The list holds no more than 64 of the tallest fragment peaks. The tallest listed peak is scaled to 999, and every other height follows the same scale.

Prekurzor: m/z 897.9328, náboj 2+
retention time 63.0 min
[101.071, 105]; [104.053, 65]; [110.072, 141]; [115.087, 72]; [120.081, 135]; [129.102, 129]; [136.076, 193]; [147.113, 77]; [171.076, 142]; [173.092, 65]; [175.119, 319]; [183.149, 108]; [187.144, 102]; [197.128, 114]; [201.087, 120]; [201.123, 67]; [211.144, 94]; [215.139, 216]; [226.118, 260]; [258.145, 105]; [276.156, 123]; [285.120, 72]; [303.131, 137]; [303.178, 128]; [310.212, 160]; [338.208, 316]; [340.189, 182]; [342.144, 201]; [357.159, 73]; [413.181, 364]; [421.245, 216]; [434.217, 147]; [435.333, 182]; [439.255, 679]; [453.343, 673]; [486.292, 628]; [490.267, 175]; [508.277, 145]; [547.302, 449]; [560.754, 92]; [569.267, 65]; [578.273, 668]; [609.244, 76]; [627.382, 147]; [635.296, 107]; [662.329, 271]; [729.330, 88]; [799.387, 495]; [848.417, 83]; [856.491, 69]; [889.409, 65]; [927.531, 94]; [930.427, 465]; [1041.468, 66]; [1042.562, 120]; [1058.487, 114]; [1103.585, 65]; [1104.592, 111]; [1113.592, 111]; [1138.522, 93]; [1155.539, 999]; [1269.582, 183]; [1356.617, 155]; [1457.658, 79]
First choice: (-17.03)-QLITSNPQMHDLMQR 0.99
Elemental formula: C75H123N23O24S2; Monoisotopic mass: 1793.8553 Da; Precursor mass error: -2.4 ppm; Share of listed intensity explained: 63%; Cleavages seen: 12 of 14; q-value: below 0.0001; Taxon: Drosophila melanogaster; Order not shown by the fragments: Q1-I3
Peaks accounted for: 101.07 Q immonium; 104.05 M immonium; 110.07 H immonium; 175.12 y1; 187.14 int IT-CO; 197.13 a2; 215.14 int IT; 226.12 int PQ; 285.12 int TSN-H2O; 303.13 int TSN; 303.18 y2; 310.21 a3; 338.21 b3; 357.16 int PQM; 421.25 b4-H2O; 434.22 y3; 439.26 b4; 508.28 b5-H2O; 547.30 y4; 569.27 y9-H2O(2+); 578.27 y9(2+); 609.24 int PQMHD; 635.30 y10(2+); 662.33 y5; 729.33 y12(2+); 799.39 y6; 848.42 b8-NH3; 930.43 y7; 1041.47 y8-NH3; 1058.49 y8; 1138.52 y9-NH3; 1155.54 y9; 1269.58 y10; 1356.62 y11; 1457.66 y12

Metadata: The sample was taken from Drosophila melanogaster. Digest: trypsin. Mass spectrometer: Q Exactive. Fragmentation method: HCD.